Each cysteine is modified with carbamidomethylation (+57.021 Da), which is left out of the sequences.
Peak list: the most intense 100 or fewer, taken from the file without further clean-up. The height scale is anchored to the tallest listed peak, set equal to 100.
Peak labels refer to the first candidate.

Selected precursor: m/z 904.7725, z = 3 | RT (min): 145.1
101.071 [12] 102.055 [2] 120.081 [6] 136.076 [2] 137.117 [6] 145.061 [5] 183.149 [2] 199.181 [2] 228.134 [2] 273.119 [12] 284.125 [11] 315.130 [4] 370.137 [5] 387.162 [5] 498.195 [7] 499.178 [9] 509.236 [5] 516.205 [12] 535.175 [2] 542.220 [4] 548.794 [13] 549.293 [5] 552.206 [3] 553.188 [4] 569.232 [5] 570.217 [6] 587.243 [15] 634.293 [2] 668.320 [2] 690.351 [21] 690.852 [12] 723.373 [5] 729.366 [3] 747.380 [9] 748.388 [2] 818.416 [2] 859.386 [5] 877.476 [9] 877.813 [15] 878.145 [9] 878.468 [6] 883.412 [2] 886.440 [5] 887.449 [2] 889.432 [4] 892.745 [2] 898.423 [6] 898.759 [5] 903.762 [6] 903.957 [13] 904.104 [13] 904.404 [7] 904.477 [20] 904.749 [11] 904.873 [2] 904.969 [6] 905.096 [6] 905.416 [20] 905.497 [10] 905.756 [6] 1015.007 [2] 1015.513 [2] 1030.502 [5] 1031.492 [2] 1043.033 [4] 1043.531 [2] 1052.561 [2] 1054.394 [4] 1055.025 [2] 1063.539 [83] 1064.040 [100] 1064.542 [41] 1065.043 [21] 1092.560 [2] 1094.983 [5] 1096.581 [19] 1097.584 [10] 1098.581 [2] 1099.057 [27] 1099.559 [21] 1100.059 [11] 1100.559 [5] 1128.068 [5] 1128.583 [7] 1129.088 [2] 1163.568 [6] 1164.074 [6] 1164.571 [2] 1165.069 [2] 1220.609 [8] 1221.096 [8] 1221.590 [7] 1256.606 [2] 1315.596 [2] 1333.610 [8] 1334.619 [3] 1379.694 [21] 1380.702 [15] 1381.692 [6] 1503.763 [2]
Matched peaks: y19^2+ M+1 1064.04; y19^2+ 1063.54; y19^2+ M+2 1064.54; y20^2+ 1099.06; y12^2+ 690.35; y19^2+ M+3 1065.04; y12 1379.69; y20^2+ M+1 1099.56; y9 1096.58; y12 M+1 1380.70; b6 587.24; y9^2+ 548.79; y12^2+ M+1 690.85; imm(Q) 101.07; b3 273.12; b5 516.21; y20^2+ M+2 1100.06; int PGE 284.13; y9 M+1 1097.58; b5-NH3 499.18; y22^2+ 1220.61; b13 1333.61; b5-H2O 498.20; b6-NH3 570.22; y21^2+ 1163.57; y21^2+ M+1 1164.07; b2 145.06; b4-NH3 370.14; y7 886.44; y6 723.37; b4 387.16; y20^2+ M+3 1100.56; b6-H2O 569.23; y9^2+ M+1 549.29; int NEA 315.13; b13 M+1 1334.62; int PPNTHS 634.29; b13-H2O 1315.60; imm(Y) 136.08; y18^2+ 1015.01; y21^2+ M+2 1164.57; y18^2+ M+1 1015.51; imm(E) 102.06; y7 M+1 887.45; y19-NH3^2+ 1055.03; y9 M+2 1098.58; y21^2+ M+3 1165.07
Candidates: {"SGQNEAPPNTHSIPGEPLYNYASIR": 0.90}
Elemental formula: C118H178N34O40
Theoretical neutral mass: 2711.2940 Da
Explained intensity: 66%
Bonds covered: 10 of 24
From protein: EGF domain-specific O-linked N-acetylglucosamine transferase (EOGT, Q5NDL2)
Residues: 17-41
Measured neutral mass: 2711.296 Da

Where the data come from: Sample source (organism): Homo sapiens. Sample conditions: material: cells; strain: 143B.TK- and its rho0 derivative (mixed); method: SILAC labelling, Q Exactive; silac mix: rho0 cells versus parental 143B.TK- cells. The experiment used HCD for fragmentation.